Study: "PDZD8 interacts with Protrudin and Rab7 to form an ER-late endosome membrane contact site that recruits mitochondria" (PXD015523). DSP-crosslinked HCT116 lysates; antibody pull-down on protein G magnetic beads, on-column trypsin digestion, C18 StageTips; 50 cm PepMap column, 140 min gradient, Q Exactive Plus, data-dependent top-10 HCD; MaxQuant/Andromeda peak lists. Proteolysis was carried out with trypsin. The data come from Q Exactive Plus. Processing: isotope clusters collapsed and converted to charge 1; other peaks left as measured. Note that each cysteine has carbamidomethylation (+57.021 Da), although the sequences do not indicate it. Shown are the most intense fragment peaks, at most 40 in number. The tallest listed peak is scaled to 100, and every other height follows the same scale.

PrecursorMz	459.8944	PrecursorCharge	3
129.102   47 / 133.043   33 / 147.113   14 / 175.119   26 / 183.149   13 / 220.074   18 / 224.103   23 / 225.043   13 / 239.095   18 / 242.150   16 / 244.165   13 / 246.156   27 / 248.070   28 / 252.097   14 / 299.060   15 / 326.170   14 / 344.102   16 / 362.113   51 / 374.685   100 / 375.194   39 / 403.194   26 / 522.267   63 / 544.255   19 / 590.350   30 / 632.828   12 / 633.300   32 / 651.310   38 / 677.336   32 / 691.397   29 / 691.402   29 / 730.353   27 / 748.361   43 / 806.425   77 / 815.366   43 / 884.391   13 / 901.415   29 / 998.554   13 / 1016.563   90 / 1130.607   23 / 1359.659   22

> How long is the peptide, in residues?
Its length is 12 residues.

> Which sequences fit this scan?
CSNPLDTSVKEK (firm, 99%)

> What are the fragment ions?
[(129.102, "y1-H2O"), (133.043, "a1"), (147.113, "y1"), (220.074, "a2"), (248.070, "b2"), (326.170, "PLD internal"), (344.102, "b3-H2O"), (362.113, "b3"), (590.350, "y5"), (691.397, "y6"), (806.425, "y7"), (998.554, "y9-H2O"), (1016.563, "y9"), (1130.607, "y10")]

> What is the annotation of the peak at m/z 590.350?
The peak at m/z 590.350 comes from y5, that is, the last 5 residues (SVKEK), charge 1+.

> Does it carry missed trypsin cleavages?
The missed-cleavage count is 1, with no cut after K10.

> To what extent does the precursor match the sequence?
theoretical_mz=459.8941; error=+0.6 ppm.

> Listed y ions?
y1, y5, y6, y7, y9 and y10.